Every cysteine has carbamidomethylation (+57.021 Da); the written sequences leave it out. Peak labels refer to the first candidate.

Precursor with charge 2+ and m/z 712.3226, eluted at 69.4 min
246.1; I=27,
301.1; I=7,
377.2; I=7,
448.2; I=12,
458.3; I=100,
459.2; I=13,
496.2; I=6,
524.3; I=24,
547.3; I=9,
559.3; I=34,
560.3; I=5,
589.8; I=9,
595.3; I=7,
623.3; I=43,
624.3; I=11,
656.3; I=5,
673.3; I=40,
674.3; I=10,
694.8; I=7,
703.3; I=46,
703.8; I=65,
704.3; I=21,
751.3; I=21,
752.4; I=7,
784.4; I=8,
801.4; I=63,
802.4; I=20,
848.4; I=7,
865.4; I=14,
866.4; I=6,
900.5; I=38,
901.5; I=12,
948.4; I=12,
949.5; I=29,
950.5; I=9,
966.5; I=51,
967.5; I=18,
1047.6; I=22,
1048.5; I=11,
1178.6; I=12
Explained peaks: {"b3 or y2": 246.1, "b4": 377.2, "y4": 458.3, "y4 13C": 459.2, "a5": 496.2, "b5": 524.3, "y5": 559.3, "y5 13C": 560.3, "y10^2": 589.8, "a6": 595.3, "b6": 623.3, "b6 13C": 624.3, "y6-NH3": 656.3, "y6": 673.3, "y6 13C": 674.3, "prec-H2O^2": 703.3, "b7": 751.3, "b7 13C": 752.4, "y7-NH3": 784.4, "y7": 801.4, "y7 13C": 802.4, "b8-NH3": 848.4, "b8": 865.4, "b8 13C": 866.4, "y8": 900.5, "y8 13C": 901.5, "b9-H2O": 948.4, "b9-NH3": 949.5, "b9-NH3 13C": 950.5, "b9": 966.5, "b9 13C": 967.5, "y9": 1047.6, "y9 13C": 1048.5, "y10 or b11": 1178.6}
Putative peptide: GGMMFVQNTPDAR - high, 99%
Modifications: none
Calculated mass: 1422.6384 Da
Precursor error: -5.4 ppm
Matched intensity: 86%
Cleavages seen: 7 of 12
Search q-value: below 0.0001
Protein: Uncharacterized protein (AB1Y20_022952, A0AB34JFN5)
Position in protein: 444-456
Species: Prymnesium parvum
Neutral mass: 1422.631 Da

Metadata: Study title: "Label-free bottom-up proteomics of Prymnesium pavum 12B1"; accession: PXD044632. Sample from Prymnesium parvum. Experimental condition: strain: 12B1; material: lyophilized cell pellet; extract: tryptic peptides (urea/SDS lysate). Protein digestion was performed with trypsin. Run on Orbitrap Fusion, fragmented with CID. Fragment m/z values are accurate only to about 0.5.